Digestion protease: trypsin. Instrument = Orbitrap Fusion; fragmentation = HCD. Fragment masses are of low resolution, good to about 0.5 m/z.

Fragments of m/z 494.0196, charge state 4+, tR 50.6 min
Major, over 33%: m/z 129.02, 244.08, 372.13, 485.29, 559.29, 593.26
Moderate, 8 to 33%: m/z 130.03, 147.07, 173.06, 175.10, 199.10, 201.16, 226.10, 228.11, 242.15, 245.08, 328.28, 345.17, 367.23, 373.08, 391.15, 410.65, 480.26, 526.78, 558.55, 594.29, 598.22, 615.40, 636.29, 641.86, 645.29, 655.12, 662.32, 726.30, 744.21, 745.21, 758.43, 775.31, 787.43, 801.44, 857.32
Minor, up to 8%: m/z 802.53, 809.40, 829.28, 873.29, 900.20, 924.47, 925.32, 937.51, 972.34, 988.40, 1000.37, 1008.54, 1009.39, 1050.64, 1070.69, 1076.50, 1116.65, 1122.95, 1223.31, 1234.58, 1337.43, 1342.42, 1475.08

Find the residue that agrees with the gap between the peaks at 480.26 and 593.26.
gap=113.00; residue=leucine or isoleucine (L/I); residue mass=113.08

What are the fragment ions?
129.02 b2, 147.07 y1, 226.10 y2-H2O, 244.08 y2, 328.28 y6^2, 372.13 y3, 410.65 y11^3 or b11-H2O^3, 480.26 b5, 485.29 y4, 559.29 y10^2, 593.26 b6, 594.29 b6 iso1, 598.22 y5, 615.40 y11^2 or b11-H2O^2, 726.30 b7-H2O or y7, 744.21 b7, 745.21 b14^2, 801.44 b15^2, 829.28 a8, 857.32 b8, 873.29 y8, 988.40 y9, 1116.65 y10

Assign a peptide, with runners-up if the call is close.
AGTHILC[Trioxidation]IKDM[Oxidation]AGLLKPK
Assignment confidence: 90%

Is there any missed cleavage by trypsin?
It contains 1, located after K9.

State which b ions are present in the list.
b2, b5, b6, b7, b8, b14 and b15.

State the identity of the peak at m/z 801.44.
That's b15^2 at m/z 801.44, in other words the first 15 residues (AGTHILCIKDMAGLL), charge 2+.